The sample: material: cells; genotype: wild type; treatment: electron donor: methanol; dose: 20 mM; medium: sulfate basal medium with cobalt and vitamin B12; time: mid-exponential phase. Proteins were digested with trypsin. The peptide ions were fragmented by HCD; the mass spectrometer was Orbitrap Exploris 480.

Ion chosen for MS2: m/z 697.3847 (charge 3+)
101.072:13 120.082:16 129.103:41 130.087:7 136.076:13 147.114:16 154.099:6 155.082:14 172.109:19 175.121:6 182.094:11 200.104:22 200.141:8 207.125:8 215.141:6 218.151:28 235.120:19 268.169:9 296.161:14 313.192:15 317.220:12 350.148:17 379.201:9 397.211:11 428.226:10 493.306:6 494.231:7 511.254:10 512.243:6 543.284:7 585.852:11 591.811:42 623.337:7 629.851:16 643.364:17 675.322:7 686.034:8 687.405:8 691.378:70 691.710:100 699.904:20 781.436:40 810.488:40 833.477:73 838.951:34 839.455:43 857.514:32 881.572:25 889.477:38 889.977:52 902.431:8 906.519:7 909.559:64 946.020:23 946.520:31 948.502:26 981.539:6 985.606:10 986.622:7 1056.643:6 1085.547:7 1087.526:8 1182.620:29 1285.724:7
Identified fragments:
101.072,a1+
129.103,y1-H2O+
130.087,y1-NH3+
136.076,Imm-Y
147.114,y1+
172.109,a2+
182.094,b2-H2O+
200.104,b2+
200.141,y2-H2O+
215.141,internal LT
218.151,y2+
296.161,b3-NH3+
313.192,b3+
317.220,y3+
397.211,b4-NH3+
493.306,y9++
511.254,b5-H2O+
512.243,b5-NH3+
585.852,y11++
643.364,y12++
687.405,y6+
691.378,p-H2O+++
691.710,p-NH3+++
699.904,y13++
781.436,y14++
838.951,y15++
839.455,y15++ M+1
857.514,y8+
889.477,y16++
889.977,y16++ M+1
902.431,b8-H2O+
946.020,y17++
946.520,y17++ M+1
981.539,y18++
985.606,y9+
1056.643,y10+
1087.526,b10-H2O+
1285.724,y12+
Rank 1: QALTDYLDNAKGLQELVAK
Confidence: probable, 90%
Calculated mass: 2089.1055 Da
Precursor mass error: +12.8 ppm
Share of listed intensity explained: 63%
Cleavages seen: 15 of 18
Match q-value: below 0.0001
Residues whose order the peaks leave open: G12-L13, Q14-L16
Probably co-isolated: RGVDVLGIVPHDPIMFAVR, 3+, precursor 697.73. Ions: y1+ 175.121, b4+ 428.226, y5+ 623.337, b8+ 810.488, y7+ 833.477, b9+ 909.559, y8+ 948.502, y10+ 1182.620